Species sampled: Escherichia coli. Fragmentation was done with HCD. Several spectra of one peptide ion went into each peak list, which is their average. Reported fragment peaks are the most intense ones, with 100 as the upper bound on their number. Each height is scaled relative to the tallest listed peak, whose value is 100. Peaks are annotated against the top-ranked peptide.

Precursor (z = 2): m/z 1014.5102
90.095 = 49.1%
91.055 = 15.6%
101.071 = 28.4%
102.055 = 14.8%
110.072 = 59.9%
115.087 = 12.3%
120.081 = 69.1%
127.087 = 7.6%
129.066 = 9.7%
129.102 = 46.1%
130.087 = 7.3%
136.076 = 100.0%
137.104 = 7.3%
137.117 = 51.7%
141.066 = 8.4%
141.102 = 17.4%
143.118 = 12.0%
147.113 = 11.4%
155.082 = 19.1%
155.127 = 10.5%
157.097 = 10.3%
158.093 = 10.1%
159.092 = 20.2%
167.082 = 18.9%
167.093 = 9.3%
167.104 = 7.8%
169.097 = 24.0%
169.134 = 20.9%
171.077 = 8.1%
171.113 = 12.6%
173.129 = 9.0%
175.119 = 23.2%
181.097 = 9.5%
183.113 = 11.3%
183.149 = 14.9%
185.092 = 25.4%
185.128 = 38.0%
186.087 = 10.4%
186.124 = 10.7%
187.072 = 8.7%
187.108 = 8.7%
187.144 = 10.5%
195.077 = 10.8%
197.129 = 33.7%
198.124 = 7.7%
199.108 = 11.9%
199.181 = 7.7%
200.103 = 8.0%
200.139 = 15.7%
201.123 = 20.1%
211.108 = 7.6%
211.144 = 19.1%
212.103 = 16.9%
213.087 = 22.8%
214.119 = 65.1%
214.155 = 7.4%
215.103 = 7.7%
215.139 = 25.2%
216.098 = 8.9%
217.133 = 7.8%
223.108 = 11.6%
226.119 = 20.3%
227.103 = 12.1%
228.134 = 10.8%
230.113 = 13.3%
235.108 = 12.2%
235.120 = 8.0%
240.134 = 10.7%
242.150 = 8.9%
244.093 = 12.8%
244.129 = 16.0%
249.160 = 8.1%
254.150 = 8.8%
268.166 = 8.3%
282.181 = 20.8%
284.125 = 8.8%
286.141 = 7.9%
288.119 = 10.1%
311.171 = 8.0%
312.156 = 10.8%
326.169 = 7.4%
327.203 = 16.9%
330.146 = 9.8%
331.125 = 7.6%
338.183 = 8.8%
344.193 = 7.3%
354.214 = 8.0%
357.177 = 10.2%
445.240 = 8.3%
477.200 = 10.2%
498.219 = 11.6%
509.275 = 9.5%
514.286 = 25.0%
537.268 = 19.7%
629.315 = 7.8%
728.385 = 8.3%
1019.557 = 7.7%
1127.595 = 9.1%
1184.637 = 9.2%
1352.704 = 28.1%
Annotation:
214.119	b2+
175.119	y1+
327.203	b3+
102.055	immonium E
186.124	a2+
158.093	y1-NH3+
509.275	y9++
286.141	y2-H2O+
Suggested sequence: VNIEIDPQ[+0.9840]TQ[+0.9840]AVVDTVER, 25%; or VNIEIDPQTQ[+0.9840]AVVDTVER[+0.9840], 20%; or VNIEIDPQ[+0.9840]TQAVVDTVER[+0.9840], 15%